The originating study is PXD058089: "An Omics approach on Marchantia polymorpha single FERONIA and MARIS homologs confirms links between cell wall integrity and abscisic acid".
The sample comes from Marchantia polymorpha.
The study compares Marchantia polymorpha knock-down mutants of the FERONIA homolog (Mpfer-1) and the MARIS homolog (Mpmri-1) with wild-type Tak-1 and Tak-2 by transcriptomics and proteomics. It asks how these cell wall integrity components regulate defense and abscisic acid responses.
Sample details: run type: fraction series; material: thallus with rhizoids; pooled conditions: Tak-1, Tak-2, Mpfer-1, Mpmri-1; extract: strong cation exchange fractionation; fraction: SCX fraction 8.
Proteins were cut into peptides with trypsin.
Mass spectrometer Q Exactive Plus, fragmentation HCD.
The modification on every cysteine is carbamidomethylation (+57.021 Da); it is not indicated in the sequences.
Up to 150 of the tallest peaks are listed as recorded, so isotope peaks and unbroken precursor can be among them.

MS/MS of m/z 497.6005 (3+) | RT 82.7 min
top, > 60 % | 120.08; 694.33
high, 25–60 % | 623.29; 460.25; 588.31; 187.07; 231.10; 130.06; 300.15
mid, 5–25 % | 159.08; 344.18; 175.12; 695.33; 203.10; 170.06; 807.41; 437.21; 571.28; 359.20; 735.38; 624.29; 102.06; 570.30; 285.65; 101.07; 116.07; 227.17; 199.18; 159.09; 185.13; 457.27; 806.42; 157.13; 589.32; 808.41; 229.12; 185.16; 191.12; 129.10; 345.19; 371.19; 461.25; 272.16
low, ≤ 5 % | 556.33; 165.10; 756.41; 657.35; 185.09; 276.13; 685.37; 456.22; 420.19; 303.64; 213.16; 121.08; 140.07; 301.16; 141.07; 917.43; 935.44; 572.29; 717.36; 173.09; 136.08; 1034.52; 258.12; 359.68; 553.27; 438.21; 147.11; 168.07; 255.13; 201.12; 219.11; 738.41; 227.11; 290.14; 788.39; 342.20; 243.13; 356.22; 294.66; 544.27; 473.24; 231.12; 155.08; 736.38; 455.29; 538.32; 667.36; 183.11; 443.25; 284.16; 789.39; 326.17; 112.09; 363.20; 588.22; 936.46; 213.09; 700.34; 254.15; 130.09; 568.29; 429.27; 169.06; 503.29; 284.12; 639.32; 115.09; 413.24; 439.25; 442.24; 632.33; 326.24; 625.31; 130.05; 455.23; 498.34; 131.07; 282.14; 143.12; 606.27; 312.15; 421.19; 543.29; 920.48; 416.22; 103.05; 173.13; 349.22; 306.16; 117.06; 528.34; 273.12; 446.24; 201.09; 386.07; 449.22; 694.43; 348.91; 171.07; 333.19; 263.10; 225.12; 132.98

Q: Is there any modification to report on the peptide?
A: No, none to report.

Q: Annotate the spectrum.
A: 101.07 imm(Q); 102.06 imm(E); 112.09 imm(R-NH3); 116.07 y1; 120.08 imm(F); 121.08 imm(F) 13C; 173.09 int. EA-CO; 185.16 int. LV-CO; 191.12 int. AF-CO; 199.18 int. LL-CO; 201.09 int. EA; 201.12 int. VE-CO; 203.10 a2; 213.09 b2-H2O; 213.16 int. LV; 219.11 int. AF; 225.12 int. EL-H2O; 227.17 int. LL; 229.12 int. VE; 231.10 b2; 243.13 int. EL; 276.13 int. FQ; 285.65 y5-H2O(2+); 294.66 y5(2+); 326.17 b3-H2O; 326.24 int. LLV; 342.20 int. LVE; 344.18 b3; 345.19 int. TSR; 356.22 int. ELL; 359.20 y3; 359.68 y6-NH3(2+); 413.24 int. LVEA; 429.27 a4; 439.25 b4-H2O; 442.24 y4-H2O; 455.29 int. ELLV; 457.27 b4; 460.25 y4; 461.25 y4 13C; 528.34 a5; 538.32 b5-H2O; 556.33 b5; 570.30 y5-H2O; 571.28 y5-NH3; 572.29 y5-NH3 13C; 588.31 y5; 589.32 y5 13C; 667.36 b6-H2O; 685.37 b6; 717.36 y6-H2O; 735.38 y6; 736.38 y6 13C; 756.41 b7; 788.39 y7-H2O; 806.42 y7; 1034.52 y9

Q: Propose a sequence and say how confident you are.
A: TELLVEAFQTSRP
Probability: 99%
Next best: nothing close
Likely co-fragmented peptide: DALAWFDR (2+, m/z 497.24): 175.12 y1; 187.07 b2; 290.14 y2; 300.15 b3; 371.19 b4; 437.21 y3; 623.29 y4; 694.33 y5; 807.41 y6